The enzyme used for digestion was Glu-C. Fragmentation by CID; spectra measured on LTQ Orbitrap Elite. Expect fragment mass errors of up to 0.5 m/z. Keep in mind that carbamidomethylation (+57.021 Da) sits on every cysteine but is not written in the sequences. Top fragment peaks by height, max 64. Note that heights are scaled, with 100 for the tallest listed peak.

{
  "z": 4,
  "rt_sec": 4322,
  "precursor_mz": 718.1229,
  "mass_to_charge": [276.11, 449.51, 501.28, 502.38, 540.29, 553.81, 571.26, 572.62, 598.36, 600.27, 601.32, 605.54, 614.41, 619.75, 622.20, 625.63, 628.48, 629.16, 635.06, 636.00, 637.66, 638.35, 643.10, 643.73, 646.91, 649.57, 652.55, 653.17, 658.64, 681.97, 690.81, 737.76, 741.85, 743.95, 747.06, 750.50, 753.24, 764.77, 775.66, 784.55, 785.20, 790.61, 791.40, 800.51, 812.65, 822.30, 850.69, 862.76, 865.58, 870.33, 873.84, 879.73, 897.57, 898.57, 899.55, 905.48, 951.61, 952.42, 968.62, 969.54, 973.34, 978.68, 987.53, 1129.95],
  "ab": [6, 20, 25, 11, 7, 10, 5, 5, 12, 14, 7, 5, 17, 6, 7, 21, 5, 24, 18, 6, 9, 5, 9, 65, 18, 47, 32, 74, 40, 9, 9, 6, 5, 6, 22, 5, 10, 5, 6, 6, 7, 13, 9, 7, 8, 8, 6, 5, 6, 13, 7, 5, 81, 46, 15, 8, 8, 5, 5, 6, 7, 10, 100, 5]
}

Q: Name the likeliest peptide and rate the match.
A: SVRAWPGGTGHYKLGGNYAPSVLPQKE
Estimated confidence: very strong, 99%

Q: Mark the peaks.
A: y8 897.57; y8 M+1 898.57; b19^3 658.64; y4 501.28; b14-H2O^2 or b22-H2O^3 747.06; y8^2 449.51; y5 614.41; b5 600.27; b23^3 790.61; b17^2 870.33; y4 M+1 502.38; b11^2 553.81; y7 800.51; b5 M+1 601.32; b10 969.54; y2 276.11; y9 968.62